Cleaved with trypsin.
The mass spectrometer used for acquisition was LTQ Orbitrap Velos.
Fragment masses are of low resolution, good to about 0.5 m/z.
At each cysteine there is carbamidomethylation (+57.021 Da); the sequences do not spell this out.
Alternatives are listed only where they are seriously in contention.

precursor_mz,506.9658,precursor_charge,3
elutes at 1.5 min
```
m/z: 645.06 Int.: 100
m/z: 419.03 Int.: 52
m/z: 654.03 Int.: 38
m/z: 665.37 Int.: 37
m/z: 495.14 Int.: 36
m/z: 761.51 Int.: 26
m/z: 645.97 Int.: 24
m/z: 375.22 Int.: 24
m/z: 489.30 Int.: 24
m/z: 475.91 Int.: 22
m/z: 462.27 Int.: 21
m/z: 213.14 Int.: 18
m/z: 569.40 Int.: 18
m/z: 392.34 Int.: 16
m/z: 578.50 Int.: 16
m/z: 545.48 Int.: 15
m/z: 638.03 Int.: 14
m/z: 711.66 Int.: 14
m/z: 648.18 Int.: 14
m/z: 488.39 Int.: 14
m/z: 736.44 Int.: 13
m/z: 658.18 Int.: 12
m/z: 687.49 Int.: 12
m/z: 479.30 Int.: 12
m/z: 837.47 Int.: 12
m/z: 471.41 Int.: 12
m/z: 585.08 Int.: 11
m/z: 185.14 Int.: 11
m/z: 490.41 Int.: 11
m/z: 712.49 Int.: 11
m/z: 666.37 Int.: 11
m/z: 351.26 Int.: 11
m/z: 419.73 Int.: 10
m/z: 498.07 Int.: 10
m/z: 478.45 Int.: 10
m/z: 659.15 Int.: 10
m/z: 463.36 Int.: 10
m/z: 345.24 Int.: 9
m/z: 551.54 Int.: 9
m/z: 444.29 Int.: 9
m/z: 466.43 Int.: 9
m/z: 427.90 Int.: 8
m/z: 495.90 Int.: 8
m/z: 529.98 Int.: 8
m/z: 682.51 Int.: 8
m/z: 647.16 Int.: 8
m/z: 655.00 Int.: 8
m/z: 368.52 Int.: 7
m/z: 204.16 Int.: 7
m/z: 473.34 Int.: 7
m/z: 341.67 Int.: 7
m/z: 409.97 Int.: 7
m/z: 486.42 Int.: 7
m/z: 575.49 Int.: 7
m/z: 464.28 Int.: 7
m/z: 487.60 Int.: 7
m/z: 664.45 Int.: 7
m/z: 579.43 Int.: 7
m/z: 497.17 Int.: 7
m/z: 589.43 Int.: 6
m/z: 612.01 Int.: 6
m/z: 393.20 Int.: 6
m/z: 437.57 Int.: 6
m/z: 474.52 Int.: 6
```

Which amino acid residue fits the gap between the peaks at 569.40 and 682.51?
Difference 113.11, in line with leucine or isoleucine (L/I) (residue mass 113.08).

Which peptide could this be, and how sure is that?
1. LVSVGLLTASNIFGK [almost certain]

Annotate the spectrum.
- 645.06: y13-H2O(2+)
- 419.03: b9-H2O(2+) or y8(2+)
- 654.03: y13(2+)
- 665.37: y6
- 475.91: y9(2+)
- 462.27: b10-H2O(2+)
- 213.14: b2
- 569.40: b6
- 392.34: b8(2+)
- 578.50: y5
- 736.44: y7
- 837.47: y8
- 471.41: b10(2+)
- 585.08: b12(2+)
- 666.37: y6 iso1
- 351.26: y3
- 427.90: b9(2+)
- 682.51: b7
- 204.16: y2
- 341.67: b7(2+)
- 664.45: b7-H2O
- 579.43: y5 iso1

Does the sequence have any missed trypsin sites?
No missed cleavages.

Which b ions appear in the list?
b2, b6, b7, b8, b9, b10 and b12.